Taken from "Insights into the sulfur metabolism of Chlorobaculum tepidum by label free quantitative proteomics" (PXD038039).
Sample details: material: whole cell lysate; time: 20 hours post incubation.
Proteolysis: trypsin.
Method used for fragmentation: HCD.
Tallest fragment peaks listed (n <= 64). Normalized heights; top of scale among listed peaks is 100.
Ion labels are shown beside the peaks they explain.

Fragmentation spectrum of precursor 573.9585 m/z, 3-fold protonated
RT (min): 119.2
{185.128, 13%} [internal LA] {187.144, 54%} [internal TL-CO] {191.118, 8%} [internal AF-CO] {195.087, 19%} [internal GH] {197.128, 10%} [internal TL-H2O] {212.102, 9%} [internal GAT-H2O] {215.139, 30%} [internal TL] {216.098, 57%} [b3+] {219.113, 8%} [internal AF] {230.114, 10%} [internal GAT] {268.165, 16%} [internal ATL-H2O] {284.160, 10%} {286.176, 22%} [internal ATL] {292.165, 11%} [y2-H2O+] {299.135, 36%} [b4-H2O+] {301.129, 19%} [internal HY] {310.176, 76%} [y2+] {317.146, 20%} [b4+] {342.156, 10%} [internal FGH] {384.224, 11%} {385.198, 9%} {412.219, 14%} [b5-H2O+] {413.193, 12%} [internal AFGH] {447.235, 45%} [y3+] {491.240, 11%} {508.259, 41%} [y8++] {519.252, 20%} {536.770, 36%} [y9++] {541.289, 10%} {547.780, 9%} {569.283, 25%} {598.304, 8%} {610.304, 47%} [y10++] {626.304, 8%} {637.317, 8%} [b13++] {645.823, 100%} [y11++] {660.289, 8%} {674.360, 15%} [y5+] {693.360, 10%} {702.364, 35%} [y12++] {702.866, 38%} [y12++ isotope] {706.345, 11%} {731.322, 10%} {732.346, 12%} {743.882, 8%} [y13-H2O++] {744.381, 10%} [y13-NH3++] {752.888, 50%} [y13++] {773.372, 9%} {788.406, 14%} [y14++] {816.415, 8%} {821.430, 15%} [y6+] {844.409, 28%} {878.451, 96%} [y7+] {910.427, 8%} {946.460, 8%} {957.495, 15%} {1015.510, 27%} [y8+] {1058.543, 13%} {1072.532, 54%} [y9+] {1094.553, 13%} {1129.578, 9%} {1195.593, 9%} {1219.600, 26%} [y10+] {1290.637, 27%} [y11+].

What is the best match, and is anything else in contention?
SGATLAFGHGFNIHYK (99%)

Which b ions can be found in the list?
b3, b4 and b13.

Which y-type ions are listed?
y2, y3, y5, y6, y7, y8, y9, y10, y11, y12, y13 and y14.

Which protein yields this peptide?
Ketol-acid reductoisomerase (NADP(+)) (ilvC, Q8KER7), residues 99 to 114.

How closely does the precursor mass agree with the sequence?
m/z calculated: 573.9582. Resulting error: +0.5 ppm.